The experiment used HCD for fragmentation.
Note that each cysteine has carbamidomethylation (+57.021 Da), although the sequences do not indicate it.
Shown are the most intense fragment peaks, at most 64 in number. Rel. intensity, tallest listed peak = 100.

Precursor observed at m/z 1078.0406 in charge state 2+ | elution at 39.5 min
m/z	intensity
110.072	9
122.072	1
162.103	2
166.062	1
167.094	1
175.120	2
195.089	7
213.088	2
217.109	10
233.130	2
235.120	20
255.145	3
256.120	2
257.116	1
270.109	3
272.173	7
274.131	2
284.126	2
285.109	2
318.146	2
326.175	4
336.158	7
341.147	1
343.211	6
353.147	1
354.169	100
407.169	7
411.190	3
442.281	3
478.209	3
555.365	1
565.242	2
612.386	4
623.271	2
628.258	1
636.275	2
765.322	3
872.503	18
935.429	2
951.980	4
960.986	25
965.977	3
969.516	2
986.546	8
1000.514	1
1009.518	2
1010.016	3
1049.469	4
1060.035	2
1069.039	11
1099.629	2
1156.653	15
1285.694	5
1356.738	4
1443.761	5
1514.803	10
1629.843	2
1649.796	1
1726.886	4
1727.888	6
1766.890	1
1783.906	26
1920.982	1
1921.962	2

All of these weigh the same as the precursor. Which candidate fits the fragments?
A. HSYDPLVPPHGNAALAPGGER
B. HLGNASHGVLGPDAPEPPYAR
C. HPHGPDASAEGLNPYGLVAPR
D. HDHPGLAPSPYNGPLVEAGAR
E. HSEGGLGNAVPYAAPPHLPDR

Answer: C (HPHGPDASAEGLNPYGLVAPR). How many b and y ions match? 3 for A, 3 for B, 21 for C, 3 for D and 3 for E.

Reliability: 0.99
Fragment matches:
mz,ion
175.120,y1 +R
272.173,y2 +P
343.211,y3 +A
442.281,y4 +V
555.365,y5 +L
612.386,y6 +G
872.503,y8 +PY
986.546,y9 +N
1099.629,y10 +L
1156.653,y11 +G
1285.694,y12 +E
1356.738,y13 +A
1443.761,y14 +S
1514.803,y15 +A
1629.843,y16 +D
1726.886,y17 +P
1783.906,y18 +G
1920.982,y19 +H
960.986,y19++
1009.518,y20++ +P
235.120,b2 +HP
255.145,y2-NH3
969.516,y9-NH3
1766.890,y18-NH3
951.980,y19-H2O++
1000.514,y20-H2O++
217.109,b2-H2O
354.169,b3-H2O
411.190,b4-H2O
623.271,b6-H2O
1069.039,p-H2O++
167.094,internal HG-CO
195.089,internal HG
213.088,internal PD
270.109,internal GPD
284.126,internal PDA
318.146,internal PYG
341.147,internal GPDA
407.169,internal HGPD
110.072,H immonium
1010.016,y20++ isotope
1727.888,y17 isotope